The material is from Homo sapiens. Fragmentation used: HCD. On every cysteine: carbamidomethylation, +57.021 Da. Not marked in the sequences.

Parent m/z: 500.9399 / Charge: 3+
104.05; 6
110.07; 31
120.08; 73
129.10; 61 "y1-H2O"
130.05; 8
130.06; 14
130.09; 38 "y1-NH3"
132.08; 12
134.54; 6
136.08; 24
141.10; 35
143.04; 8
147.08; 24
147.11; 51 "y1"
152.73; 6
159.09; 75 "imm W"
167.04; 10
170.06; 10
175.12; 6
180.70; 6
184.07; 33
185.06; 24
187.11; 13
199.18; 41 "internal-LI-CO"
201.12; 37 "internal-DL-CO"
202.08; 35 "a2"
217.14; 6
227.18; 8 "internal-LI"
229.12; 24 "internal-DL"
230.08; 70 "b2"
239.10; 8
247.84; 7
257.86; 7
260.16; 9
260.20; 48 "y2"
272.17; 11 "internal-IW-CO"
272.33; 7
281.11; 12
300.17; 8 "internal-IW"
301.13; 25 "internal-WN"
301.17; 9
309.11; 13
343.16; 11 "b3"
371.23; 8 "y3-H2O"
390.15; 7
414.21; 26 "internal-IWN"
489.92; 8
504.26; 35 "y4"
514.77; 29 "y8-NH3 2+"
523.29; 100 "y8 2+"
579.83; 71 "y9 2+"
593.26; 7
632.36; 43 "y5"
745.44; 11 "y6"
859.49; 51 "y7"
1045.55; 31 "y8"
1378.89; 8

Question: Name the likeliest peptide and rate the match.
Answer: NDLIWNIKDELK
How sure: 0.99

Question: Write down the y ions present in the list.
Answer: y1, y2, y4, y5, y6, y7, y8 and y9.

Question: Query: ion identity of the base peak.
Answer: The ion y8 2+ accounts for m/z 523.29: the last 8 residues (WNIKDELK), charge 2+.

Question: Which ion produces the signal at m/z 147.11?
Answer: Peak m/z 147.11 -> y1: the last residue (K), charge 1+.

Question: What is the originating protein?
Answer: Poly [ADP-ribose] polymerase 1 (PARP1, P09874), residues 242 to 253.